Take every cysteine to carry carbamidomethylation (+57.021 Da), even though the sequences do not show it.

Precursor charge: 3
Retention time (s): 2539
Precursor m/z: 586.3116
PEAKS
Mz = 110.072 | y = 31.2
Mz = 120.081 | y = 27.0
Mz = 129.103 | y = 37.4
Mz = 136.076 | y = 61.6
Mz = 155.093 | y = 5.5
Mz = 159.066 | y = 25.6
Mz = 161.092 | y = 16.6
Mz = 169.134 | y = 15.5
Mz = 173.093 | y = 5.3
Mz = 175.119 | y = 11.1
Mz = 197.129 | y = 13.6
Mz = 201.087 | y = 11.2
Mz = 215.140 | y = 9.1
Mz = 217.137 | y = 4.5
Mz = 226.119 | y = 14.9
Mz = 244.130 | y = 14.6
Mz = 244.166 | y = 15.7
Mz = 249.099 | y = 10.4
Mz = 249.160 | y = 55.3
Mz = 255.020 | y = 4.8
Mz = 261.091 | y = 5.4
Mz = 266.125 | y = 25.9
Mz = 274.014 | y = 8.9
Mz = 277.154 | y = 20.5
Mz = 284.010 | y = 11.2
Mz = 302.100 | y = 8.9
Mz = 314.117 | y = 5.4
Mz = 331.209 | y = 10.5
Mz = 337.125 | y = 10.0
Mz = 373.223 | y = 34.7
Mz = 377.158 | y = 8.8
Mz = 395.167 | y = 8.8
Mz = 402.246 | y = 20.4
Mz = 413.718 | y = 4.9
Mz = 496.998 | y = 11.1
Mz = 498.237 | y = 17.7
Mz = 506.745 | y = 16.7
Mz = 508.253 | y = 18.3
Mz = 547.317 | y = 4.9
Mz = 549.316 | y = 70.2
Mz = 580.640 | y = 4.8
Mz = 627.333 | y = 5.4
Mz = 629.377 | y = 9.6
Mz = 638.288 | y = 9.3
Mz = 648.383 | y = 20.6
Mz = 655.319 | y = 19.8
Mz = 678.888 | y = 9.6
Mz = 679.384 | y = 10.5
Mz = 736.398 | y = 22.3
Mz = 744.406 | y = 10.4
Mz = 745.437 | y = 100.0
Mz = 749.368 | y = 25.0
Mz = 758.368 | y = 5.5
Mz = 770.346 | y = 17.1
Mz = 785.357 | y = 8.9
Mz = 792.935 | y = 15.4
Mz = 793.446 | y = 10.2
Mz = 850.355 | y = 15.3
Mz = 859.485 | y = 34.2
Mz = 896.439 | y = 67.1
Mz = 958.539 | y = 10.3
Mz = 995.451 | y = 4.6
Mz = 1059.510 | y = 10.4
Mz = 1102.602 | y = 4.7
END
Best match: HQELFN[+0.9840]KNPVFAGVR
Assignment confidence: high
Modifications: deamidation on N6; Chemical formula: C80H121N23O22; Bond coverage: 12 of 14; Protein: Cyclin-dependent kinase-like 2 (CDKL2, Q92772); Residues: 225-239; Organism: Homo sapiens; Precursor neutral mass: 1755.913 Da; Residues the ladder does not order: H1-Q2, G13-V14
Interpreted peaks:
- 175.119: y1
- 331.209: y3
- 402.246: y4
- 549.316: y5
- 648.383: y6
- 745.437: y7
- 373.223: y7++
- 859.485: y8
- 1102.602: y10
- 266.125: b2
- 395.167: b3
- 508.253: b4
- 655.319: b5
- 770.346: b6
- 506.745: b8++
- 249.099: b2-NH3
- 377.158: b3-H2O
- 638.288: b5-NH3
- 995.451: b8-NH3
- 498.237: b8-NH3++
- 580.640: precursor-NH3+++
- 169.134: internal-PV-CO
- 197.129: internal-PV
- 244.130: internal-N[+0.9840]K
- 110.072: immonium H
- 120.081: immonium F

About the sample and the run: The sample derives from Homo sapiens. Protein cleavage by trypsin. Ions fragmented via HCD.